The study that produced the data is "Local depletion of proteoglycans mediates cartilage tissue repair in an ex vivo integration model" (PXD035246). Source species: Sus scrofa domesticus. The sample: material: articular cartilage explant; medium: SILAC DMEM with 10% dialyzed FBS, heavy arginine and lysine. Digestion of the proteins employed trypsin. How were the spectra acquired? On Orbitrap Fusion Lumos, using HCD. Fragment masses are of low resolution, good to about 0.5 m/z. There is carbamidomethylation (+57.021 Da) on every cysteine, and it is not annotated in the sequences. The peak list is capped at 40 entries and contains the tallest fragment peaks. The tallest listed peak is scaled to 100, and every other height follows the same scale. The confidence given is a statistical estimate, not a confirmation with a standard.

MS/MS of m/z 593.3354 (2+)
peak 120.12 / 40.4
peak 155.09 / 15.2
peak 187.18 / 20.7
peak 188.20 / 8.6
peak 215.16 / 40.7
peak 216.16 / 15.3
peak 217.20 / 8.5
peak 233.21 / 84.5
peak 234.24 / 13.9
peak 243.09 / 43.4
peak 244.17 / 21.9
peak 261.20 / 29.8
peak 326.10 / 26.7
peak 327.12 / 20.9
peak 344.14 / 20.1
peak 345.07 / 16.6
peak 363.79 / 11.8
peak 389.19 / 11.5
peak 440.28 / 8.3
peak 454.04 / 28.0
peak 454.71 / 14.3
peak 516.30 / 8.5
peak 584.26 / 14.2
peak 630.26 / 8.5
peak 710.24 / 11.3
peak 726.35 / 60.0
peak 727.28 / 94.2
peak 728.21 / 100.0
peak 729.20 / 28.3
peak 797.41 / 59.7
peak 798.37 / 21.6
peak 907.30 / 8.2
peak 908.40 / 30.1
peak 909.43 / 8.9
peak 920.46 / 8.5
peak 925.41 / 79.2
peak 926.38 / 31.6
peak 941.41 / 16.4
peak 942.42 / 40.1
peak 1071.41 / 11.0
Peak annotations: {"y1+": 155.09, "y6+": 726.35, "y6++": 363.79, "y7+": 797.41, "y8+": 925.41, "b2+": 261.20, "b3+": 389.19, "y8-NH3+": 908.40, "b2-H2O+": 243.09, "a2+": 233.21, "precursor-H2O++": 584.26, "y7+ isotope": 798.37, "y8-NH3+ isotope": 909.43, "y8+ isotope": 926.38}
Matches:
#1 FLQASEELLK[Label:13C(6)15N(2)] (prob. 55%)
#2 other (prob. 45%)